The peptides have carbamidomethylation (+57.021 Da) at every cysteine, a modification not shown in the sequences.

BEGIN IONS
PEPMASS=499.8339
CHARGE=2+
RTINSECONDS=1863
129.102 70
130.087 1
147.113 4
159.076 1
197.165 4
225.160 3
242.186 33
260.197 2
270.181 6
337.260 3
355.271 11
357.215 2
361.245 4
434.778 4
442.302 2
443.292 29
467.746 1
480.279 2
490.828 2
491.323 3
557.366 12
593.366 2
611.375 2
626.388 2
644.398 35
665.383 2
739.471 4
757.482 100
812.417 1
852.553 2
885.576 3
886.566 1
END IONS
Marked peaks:
* 757.482 = y7
* 129.102 = y1-H2O
* 644.398 = y6
* 242.186 = b2
* 443.292 = y8++
* 557.366 = y5
* 355.271 = b3
* 270.181 = b5++
* 361.245 = y3
* 434.778 = y8-NH3++
* 739.471 = b7
* 147.113 = y1
* 885.576 = y8
* 491.323 = precursor-NH3++
* 337.260 = b3-H2O
* 225.160 = b2-NH3
* 490.828 = precursor-H2O++
* 260.197 = y2
* 852.553 = b8
* 442.302 = b4
* 626.388 = y6-H2O
* 130.087 = y1-NH3
Peptide call: LKISPVTLK 0.99
Modifications: none | Theoretical neutral mass: 997.6536 Da | Explained intensity: 95% | Observed mass: 997.653 Da

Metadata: Recorded for this sample: run type: standard. Peptides were fragmented with HCD. No biological sample was used; the peptides were synthesised.